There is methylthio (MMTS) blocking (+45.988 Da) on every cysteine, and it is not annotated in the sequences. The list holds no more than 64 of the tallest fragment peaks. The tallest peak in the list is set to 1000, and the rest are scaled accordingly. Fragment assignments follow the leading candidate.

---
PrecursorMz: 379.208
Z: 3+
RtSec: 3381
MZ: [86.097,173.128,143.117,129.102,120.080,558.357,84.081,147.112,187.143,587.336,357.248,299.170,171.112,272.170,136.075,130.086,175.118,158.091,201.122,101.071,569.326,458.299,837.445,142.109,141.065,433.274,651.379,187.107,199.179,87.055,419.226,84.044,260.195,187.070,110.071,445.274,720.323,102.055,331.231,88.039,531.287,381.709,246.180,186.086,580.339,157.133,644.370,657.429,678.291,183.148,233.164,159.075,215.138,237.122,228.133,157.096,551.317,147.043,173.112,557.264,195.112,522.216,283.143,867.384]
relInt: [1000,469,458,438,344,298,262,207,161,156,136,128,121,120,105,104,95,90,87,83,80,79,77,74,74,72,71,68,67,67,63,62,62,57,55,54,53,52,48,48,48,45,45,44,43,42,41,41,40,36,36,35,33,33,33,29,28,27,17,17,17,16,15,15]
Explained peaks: 147.112: y1; 433.274: y4; 580.339: y5; 651.379: y6; 837.445: y8; 419.226: y8++; 186.086: b2; 299.170: b3; 129.102: y1-H2O; 130.086: y1-NH3; 381.709: y7-H2O++; 87.055: a1; 158.091: a2; 84.044: imm(E-H2O); 84.081: imm(K-NH3); 86.097: imm(L/I); 102.055: imm(E); 120.080: imm(F)
Likeliest peptide: NALGEAFGTKK [99%]
Molecular formula: C50H82N14O16
Theoretical neutral mass: 1134.6033 Da
Share of listed intensity explained: 46%
Bonds covered: 6 of 10
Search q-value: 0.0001
Measured neutral mass: 1134.602 Da
Order not shown by the fragments: N1-A2, G4-E5, G8-K10
Apparently also in the isolation window: TVINALK (2+, m/z 379.74): 201.122: b2; 260.195: y2; 331.231: y3; 445.274: y4; 558.357: y5; 657.429: y6

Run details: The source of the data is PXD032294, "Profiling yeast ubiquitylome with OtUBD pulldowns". The sample was prepared from Saccharomyces cerevisiae. Recorded for this sample: material: whole cell lysate, affinity pulldown eluate; medium: YPD; time: mid-exponential phase. Digestion enzyme: trypsin. Tandem mass spectra were obtained on Q Exactive.